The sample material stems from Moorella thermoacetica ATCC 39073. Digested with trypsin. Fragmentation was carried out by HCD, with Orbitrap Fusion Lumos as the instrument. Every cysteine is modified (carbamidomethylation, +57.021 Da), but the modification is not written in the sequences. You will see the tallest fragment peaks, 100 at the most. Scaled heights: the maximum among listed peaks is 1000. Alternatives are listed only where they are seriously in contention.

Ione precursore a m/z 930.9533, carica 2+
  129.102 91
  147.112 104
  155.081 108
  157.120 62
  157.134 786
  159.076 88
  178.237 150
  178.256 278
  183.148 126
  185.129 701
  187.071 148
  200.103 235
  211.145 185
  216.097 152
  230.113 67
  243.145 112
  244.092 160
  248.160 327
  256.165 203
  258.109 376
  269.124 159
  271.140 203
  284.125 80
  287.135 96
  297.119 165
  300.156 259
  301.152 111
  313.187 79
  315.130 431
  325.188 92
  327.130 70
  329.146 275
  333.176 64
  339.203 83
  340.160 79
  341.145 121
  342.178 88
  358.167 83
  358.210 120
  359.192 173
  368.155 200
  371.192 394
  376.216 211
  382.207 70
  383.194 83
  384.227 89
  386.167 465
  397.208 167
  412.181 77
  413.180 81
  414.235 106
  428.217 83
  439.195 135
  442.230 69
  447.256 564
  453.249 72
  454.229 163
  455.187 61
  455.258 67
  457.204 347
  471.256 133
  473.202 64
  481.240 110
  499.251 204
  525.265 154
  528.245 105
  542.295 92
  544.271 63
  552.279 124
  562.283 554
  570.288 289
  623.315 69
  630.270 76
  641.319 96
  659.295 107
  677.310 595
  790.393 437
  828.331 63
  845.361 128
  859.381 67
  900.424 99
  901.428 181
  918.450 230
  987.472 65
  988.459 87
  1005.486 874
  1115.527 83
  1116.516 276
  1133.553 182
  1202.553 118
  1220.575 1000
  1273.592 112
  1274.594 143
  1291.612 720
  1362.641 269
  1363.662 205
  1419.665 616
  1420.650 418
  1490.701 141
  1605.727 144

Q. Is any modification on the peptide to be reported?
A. None to report.

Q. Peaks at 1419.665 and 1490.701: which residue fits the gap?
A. Gap 71.036: alanine (A), residue mass 71.037.

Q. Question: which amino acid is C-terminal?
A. K, that is, lysine.

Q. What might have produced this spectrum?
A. ALADAGAASQSQLDDAQTK [0.99]

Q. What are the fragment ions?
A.
- 129.102: y1-H2O+
- 147.112: y1+
- 157.134: a2+
- 159.076: internal AS
- 185.129: b2+
- 187.071: internal AD
- 200.103: internal AQ
- 216.097: internal SQ
- 230.113: internal QT
- 244.092: internal DAG
- 248.160: y2+
- 256.165: b3+
- 258.109: internal ADA
- 269.124: internal ASQ-H2O
- 271.140: internal AGAA
- 287.135: internal ASQ
- 300.156: internal LAD
- 301.152: internal AQT
- 315.130: internal DAQ
- 358.210: y3-H2O+
- 359.192: y3-NH3+
- 371.192: b4+
- 376.216: y3+
- 414.235: a5+
- 442.230: b5+
- 447.256: y4+
- 471.256: a6+
- 481.240: b6-H2O+
- 499.251: b6+
- 542.295: a7+
- 544.271: y5-H2O+
- 552.279: b7-H2O+
- 562.283: y5+
- 570.288: b7+
- 623.315: b8-H2O+
- 641.319: b8+
- 659.295: y6-H2O+
- 677.310: y6+
- 790.393: y7+
- 901.428: y8-NH3+
- 918.450: y8+
- 987.472: y9-H2O+
- 988.459: y9-NH3+
- 1005.486: y9+
- 1115.527: y10-H2O+
- 1116.516: y10-NH3+
- 1133.553: y10+
- 1220.575: y11+
- 1273.592: y12-H2O+
- 1274.594: y12-NH3+
- 1291.612: y12+
- 1362.641: y13+
- 1419.665: y14+
- 1490.701: y15+
- 1605.727: y16+

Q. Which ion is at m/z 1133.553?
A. Assignment for m/z 1133.553: y10+, i.e. the last 10 residues (QSQLDDAQTK), charge 1+.

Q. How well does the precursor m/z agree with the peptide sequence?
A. Error in ppm: +3.2 (calculated m/z 930.9503).